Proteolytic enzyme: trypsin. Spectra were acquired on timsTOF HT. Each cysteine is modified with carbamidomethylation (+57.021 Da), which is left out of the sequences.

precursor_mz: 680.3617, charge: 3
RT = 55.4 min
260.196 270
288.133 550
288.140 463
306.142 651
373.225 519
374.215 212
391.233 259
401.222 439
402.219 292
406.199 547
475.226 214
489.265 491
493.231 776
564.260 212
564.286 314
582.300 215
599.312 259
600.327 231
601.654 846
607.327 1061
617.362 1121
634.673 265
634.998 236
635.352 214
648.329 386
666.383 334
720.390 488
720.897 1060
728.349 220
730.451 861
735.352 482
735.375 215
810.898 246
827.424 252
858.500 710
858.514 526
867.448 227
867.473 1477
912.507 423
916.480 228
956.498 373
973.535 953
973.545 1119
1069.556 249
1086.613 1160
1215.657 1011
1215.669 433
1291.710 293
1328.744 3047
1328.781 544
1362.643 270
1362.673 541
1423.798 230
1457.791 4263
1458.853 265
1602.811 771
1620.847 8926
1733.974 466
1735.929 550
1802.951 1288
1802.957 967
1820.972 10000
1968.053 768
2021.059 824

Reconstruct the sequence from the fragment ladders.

A precursor at m/z 680.3617 with charge 3+ means a neutral mass of 2038.063 Da.

y-ion ladder, read starting at the C-terminus, from H2O plus a proton (19.018):
y2 260.196: +241.178 = possibly K + L/I (order not shown)
y4 489.265: +229.069 = possibly D + N (order not shown)
y5 617.362: +128.097 = K
y6 730.451: +113.089 = L/I
y7 858.500: +128.049 = Q
y8 973.535: +115.035 = D
y9 1086.613: +113.078 = L/I
y10 1215.657: +129.044 = E
y11 1328.744: +113.087 = L/I
y12 1457.791: +129.047 = E
y13 1620.847: +163.056 = Y
y15 1820.972: +200.125 = possibly L/I + S, or T + V (order not shown)
y16 1968.053: +147.081 = F
MH+ exceeds the last y ion by 71.02, corresponding to A

Start at 1.007 (a proton) and follow the b series from the N-terminus:
b 306.142: +305.135 = residues left unassigned
b 582.300: +276.158 = possibly L/I + Y (order not shown)

b 306.142 plus y 1820.972 differs from the neutral mass plus two protons by 87.04 = S
b 306.142 plus y 1620.847 differs from the neutral mass plus two protons by 113.09 = L/I

These steps get as far as AFSLYELELDQLK(229.069 Da)(241.178 Da), leaving the gaps open. Each L may be isoleucine.

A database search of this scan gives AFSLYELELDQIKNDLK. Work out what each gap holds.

229.069: ND, 229.070 by calculation
241.178: LK, 241.179 by calculation
Peptide mass: 2038.062 Da (calculated).

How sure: secure, 99%
Annotation: 260.196 is y2 | 288.133 is b3-H2O | 306.142 is b3 | 401.222 is b4-H2O | 406.199 is int. LYE | 489.265 is y4 | 493.231 is int. SLYE | 564.286 is b5-H2O | 582.300 is b5 | 600.327 is y5-NH3 | 617.362 is y5 | 720.390 is y12-H2O^2 | 720.897 is y12-NH3^2 | 730.451 is y6 | 858.500 is y7 | 867.473 is y14^2 | 956.498 is y8-NH3 | 973.535 is y8 | 1086.613 is y9 | 1215.657 is y10 | 1328.744 is y11 | 1457.791 is y12 | 1602.811 is y13-H2O | 1620.847 is y13 | 1802.951 is y15-H2O | 1820.972 is y15 | 1968.053 is y16